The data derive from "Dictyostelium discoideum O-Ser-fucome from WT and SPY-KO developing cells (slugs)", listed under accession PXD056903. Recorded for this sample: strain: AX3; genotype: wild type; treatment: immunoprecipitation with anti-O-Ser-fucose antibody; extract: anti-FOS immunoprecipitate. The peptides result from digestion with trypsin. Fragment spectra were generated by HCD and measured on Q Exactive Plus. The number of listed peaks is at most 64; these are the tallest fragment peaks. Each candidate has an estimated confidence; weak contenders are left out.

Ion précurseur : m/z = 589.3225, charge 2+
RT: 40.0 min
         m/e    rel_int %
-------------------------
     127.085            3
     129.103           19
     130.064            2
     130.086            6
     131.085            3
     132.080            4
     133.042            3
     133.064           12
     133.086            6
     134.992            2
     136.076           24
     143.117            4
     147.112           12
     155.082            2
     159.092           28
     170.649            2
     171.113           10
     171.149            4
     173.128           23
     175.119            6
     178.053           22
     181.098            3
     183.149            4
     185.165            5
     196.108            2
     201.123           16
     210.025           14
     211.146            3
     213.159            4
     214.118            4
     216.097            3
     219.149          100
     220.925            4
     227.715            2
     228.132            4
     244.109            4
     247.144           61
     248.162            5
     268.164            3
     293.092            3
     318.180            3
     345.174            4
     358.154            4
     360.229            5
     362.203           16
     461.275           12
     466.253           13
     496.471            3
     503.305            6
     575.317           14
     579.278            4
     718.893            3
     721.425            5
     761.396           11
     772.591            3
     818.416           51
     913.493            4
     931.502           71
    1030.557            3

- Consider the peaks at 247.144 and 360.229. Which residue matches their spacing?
  The difference is 113.085, which corresponds to leucine or isoleucine (L/I), residue mass 113.084.

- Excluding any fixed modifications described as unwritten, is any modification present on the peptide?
  No modifications to list.

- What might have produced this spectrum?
  FVLGWNVNTK
Reliability: very strong
Close rivals: none close

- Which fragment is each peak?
  129.103 (y_1-18) | 130.086 (y_1-17) | 143.117 (LG-28 internal) | 147.112 (y_1) | 159.092 (imm. W) | 171.113 (LG internal) | 185.165 (VL-28 internal) | 213.159 (VL internal) | 214.118 (NV internal) | 216.097 (NT internal) | 219.149 (a_2) | 244.109 (GW internal) | 247.144 (b_2) | 248.162 (y_2) | 345.174 (y_3-17) | 358.154 (GWN internal) | 360.229 (b_3) | 362.203 (y_3) | 461.275 (y_4) | 466.253 (y_8(2+)) | 575.317 (y_5) | 761.396 (y_6) | 818.416 (y_7) | 913.493 (y_8-18) | 931.502 (y_8) | 1030.557 (y_9)